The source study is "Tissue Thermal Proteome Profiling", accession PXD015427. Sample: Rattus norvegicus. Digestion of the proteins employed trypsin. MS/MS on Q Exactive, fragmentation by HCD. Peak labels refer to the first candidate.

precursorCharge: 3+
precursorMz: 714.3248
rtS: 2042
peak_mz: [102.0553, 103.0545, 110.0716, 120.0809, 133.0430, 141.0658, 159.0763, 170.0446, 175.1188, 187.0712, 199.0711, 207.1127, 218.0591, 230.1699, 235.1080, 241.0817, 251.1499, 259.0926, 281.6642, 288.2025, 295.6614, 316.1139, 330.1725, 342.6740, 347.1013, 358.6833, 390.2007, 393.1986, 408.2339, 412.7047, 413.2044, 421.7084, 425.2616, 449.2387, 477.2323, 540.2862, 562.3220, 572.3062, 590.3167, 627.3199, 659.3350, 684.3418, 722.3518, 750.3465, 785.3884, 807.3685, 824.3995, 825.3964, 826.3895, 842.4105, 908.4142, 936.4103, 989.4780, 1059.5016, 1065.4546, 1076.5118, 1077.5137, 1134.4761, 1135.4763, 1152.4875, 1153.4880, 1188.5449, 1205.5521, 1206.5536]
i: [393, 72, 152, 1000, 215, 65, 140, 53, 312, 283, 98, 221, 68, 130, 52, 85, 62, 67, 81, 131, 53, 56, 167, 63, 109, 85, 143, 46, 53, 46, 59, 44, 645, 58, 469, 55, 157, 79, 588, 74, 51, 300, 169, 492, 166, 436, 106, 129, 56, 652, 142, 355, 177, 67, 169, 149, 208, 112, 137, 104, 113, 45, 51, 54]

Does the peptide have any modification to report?
Yes, namely a TMT 6/10/11-plex tag on the N-terminus, carbamidomethylation on C1 and carbamidomethylation on C4.

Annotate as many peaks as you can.
175.1188  y1+ +R
288.2025  y2+ +L
425.2616  y3+ +H
540.2862  y4+ +D
627.3199  y5+ +S
684.3418  y6+ +G
342.6740  y6++
785.3884  y7+ +T
393.1986  y7++
842.4105  y8+ +G
421.7084  y8++
989.4780  y9+ +F
1076.5118  y10+ +S
1205.5521  y11+ +E
390.2007  b1+ +(tmt)-C(cam)
477.2323  b2+ +S
590.3167  b3+ +L
750.3465  b4+ +C(cam)
807.3685  b5+ +G
936.4103  b6+ +E
1065.4546  b7+ +E
1152.4875  b8+ +S
408.2339  y3-NH3+
824.3995  y8-H2O+
412.7047  y8-H2O++
572.3062  b3-H2O+
1134.4761  b8-H2O+
449.2387  a2+
562.3220  a3+
722.3518  a4+
908.4142  a6+
141.0658  internal GT-H2O
159.0763  internal GT
187.0712  internal GE
207.1127  internal SF-CO
218.0591  internal C(cam)G
235.1080  internal SF
241.0817  internal EE-H2O
251.1499  internal HL
259.0926  internal EE
316.1139  internal GEE
347.1013  internal C(cam)GE
102.0553  imm E
110.0716  imm H
120.0809  imm F
133.0430  imm C(cam)
230.1699  tag ion
1135.4763  b8-H2O+ isotope
1153.4880  b8+ isotope
1206.5536  y11+ isotope

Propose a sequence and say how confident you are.
(tmt)-C(cam)SLC(cam)GEESFGTGSDHLR
Reliability: high, 99%
Other contenders: n/a

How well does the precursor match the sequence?
Against the calculated m/z of 714.3245, the error is +0.4 ppm.